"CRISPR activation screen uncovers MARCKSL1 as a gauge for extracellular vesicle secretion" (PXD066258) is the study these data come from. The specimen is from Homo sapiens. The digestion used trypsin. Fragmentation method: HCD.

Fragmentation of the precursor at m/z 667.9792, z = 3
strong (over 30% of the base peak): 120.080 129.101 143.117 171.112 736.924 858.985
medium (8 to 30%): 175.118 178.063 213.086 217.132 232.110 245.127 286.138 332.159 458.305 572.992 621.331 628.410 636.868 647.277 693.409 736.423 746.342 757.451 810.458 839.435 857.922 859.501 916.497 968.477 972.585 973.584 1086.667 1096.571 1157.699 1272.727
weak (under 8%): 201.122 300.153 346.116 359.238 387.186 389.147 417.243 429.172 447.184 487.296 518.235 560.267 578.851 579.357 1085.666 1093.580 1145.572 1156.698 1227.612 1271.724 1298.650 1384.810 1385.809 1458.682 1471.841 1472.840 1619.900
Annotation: 120.080 F immonium, 175.118 y1, 346.116 b3, 417.243 y3, 621.331 y5, 839.435 y7, 968.477 y8, 1096.571 y9, 1227.612 y10, 1298.650 y11, 1458.682 y12
Sequence: C(+57.02)QGVVC(+57.02)AMKEAFGFIER
P(correct): 0.99
Elemental formula: C86H136N24O25S3; Calculated mass: 2000.9271 Da; Precursor mass error: -5.6 ppm; Cleavages seen: 10 of 16; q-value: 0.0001; Source protein: Cold shock domain-containing protein E1 (CSDE1, O75534); Precursor neutral mass: 2000.916 Da; Order not shown by the fragments: C1-G3, A11-F12, G13-F14, I15-E16